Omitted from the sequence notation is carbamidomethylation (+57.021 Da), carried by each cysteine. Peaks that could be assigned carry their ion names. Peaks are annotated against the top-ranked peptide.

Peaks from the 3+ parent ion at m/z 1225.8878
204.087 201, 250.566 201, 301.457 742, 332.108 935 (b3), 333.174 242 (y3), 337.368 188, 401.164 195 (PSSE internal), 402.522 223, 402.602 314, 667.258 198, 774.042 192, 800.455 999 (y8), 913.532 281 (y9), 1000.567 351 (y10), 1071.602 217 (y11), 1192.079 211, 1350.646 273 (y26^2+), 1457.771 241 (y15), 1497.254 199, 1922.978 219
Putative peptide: SEDMPSSEIPNDHEESSFAEGLSEASLPSALVEGK (0.60)
Neutral mass: 3674.642 Da

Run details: The sample comes from Sus scrofa domesticus. Protease used: trypsin. Run on Q Exactive HF, fragmented with HCD.